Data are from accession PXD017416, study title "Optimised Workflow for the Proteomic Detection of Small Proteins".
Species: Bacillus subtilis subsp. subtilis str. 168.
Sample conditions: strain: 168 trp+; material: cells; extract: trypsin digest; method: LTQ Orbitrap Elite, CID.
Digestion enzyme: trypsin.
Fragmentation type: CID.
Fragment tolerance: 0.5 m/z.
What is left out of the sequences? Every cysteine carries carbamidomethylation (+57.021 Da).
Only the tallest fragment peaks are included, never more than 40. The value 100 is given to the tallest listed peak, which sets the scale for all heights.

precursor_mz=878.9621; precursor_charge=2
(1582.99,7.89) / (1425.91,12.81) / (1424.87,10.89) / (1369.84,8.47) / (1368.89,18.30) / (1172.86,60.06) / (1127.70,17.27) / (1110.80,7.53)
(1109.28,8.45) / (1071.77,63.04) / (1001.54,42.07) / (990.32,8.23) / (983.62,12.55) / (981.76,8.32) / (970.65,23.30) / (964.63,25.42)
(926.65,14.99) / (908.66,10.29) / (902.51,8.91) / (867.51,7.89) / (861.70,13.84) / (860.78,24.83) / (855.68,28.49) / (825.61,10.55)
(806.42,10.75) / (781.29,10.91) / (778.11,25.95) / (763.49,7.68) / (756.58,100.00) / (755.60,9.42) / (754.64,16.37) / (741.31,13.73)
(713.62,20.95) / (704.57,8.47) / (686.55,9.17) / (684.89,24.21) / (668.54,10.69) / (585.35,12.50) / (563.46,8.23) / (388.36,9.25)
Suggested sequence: MAEGPVTTDVPASILQK
Reliability: 99%
Not ruled out: n/a
Formula: C76H129N19O26S
Precursor error: +1.1 ppm
Intensity explained: 63%
Protein match: Glucosamine-6-phosphate deaminase 2 (gamA, O31458)
Species: Bacillus subtilis
Stretches of unproven order: M1-A2, P5-V6, P11-I14, L15-K17
Peak annotations:
m/z 756.58: y7
m/z 1071.77: y10
m/z 1172.86: y11
m/z 1001.54: b10
m/z 855.68: y8
m/z 778.11: y15²⁺
m/z 970.65: y9
m/z 713.62: y14²⁺
m/z 1368.89: y13
m/z 1425.91: y14
m/z 983.62: b10-H2O
m/z 585.35: b6
m/z 668.54: b7-H2O
m/z 388.36: y3
m/z 686.55: b7
m/z 902.51: b9
m/z 704.57: y14-H2O²⁺
m/z 1582.99: a16